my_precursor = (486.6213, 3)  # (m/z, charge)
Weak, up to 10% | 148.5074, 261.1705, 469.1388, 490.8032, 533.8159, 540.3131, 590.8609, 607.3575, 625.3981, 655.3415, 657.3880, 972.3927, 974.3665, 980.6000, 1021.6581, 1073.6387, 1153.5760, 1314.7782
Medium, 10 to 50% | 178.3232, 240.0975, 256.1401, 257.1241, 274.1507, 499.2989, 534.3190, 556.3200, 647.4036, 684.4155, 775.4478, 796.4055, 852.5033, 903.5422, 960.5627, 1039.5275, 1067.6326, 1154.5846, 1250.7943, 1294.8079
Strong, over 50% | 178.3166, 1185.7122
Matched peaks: y10 1073.6387 | z5 607.3575 | z7 775.4478 | z8 903.5422 | z9 960.5627 | z11 1185.7122 | z12^2 657.3880 | b2 257.1241 | c2 274.1507 | c4 499.2989 | c5 556.3200 | c6 684.4155 | c8 852.5033 | c9 980.6000 | c9^2 490.8032 | c10 1067.6326 | c10^2 534.3190 | c11^2 590.8609 | c12^2 647.4036 | z12+1 1314.7782 | b2-17 240.0975
Leading candidate: QQKPGKAPKSLIY
Confidence in the match: high
Monoisotopic mass: 1456.8402 Da
Explained intensity: 61%
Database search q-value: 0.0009
Protein match: Immunoglobulin kappa variable 1-16 (IGKV1-16, P04430)
Residues: 59-71
Species: Homo sapiens
Observed mass: 1456.842 Da

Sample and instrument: This one is from Homo sapiens. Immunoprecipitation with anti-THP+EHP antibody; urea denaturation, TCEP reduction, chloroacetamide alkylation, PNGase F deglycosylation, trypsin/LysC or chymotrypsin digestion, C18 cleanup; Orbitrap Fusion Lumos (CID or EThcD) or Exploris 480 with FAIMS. Recorded for this sample: method: Orbitrap Fusion Lumos, chymotrypsin digest, EThcD. Cleaved with chymotrypsin. Fragment ions were generated by EThcD.